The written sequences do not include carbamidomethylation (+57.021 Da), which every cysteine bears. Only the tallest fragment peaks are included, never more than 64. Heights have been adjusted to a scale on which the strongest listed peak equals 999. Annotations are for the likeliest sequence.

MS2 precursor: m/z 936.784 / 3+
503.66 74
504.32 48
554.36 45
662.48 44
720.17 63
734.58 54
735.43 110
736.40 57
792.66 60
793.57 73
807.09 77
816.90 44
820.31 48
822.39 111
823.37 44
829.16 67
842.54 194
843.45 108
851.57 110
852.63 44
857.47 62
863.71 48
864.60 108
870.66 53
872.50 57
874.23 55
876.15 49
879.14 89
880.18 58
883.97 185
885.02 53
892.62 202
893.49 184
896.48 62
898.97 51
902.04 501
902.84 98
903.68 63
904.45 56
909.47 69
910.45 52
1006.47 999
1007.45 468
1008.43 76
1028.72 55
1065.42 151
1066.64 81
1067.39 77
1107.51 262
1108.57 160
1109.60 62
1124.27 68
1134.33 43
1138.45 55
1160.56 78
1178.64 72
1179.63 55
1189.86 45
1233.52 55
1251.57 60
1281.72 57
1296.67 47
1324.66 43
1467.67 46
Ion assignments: [(735.43, "y7"), (736.40, "y7 13C"), (822.39, "y8"), (823.37, "y8 13C"), (842.54, "b18-H2O++"), (851.57, "b18++"), (872.50, "y17++"), (902.04, "b19++"), (1006.47, "y10"), (1007.45, "y10 13C"), (1065.42, "b12"), (1107.51, "y11"), (1108.57, "y11 13C"), (1160.56, "y12-H2O"), (1178.64, "y12"), (1179.63, "y12 13C"), (1233.52, "b14-H2O"), (1251.57, "b14"), (1467.67, "b16")]
ID: TVDEAAAGGHGVSVTDYATPSSPSYLGAK
Reliability: 90%
PTMs: none | Elemental formula: C121H186N32O45 | Share of listed intensity explained: 53% | Cleavages seen: 8 of 28 | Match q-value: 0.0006 | Source protein: SKI-interacting protein SKIP SNW domain-containing protein (TCDM_03106, V5BPR0) | Residues: 117-145

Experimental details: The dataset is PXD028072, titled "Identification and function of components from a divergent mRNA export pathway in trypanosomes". Source organism: Trypanosoma cruzi Dm28c. Recorded for this sample: strain: Dm28c; treatment: pull-down bait TcSub2. Digestion: trypsin. Measurements were performed with LTQ Orbitrap XL ETD as the instrument. Fragment tolerance: 0.5 m/z.